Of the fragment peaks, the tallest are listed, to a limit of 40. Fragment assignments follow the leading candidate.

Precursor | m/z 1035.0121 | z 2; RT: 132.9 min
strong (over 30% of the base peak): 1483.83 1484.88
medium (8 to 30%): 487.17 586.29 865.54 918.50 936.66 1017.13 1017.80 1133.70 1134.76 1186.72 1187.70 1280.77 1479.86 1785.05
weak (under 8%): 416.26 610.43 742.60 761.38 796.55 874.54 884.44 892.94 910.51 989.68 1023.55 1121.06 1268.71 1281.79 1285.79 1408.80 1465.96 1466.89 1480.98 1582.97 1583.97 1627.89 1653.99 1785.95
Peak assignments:
ion	m/z
y6	610.43
y8	796.55
y9	910.51
y10	1023.55
y11	1186.72
y12	1285.79
y14	1483.83
y14 2+	742.60
y15	1582.97
y16	1653.99
y17	1785.05
y17 2+	892.94
b3	416.26
b4	487.17
b5	586.29
y12-NH3	1268.71
y14-H2O	1465.96
y14-NH3	1466.89
b8-H2O	865.54
y11 isotope	1187.70
y14 isotope	1484.88
y15 isotope	1583.97
y17 isotope	1785.95
Putative IDs:
- [Carbamidomethyl]-NIMAVPTVYLNGESFGSGR - medium
Neutral mass: 2068.010 Da

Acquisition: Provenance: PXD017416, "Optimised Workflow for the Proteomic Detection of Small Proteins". The sample comes from Bacillus subtilis subsp. subtilis str. 168. Sample details: strain: 168 trp+; material: cells; extract: trypsin digest; method: LTQ Orbitrap Elite, CID. Digestion of the proteins employed trypsin. Which fragmentation method? CID. Expect fragment mass errors of up to 0.5 m/z.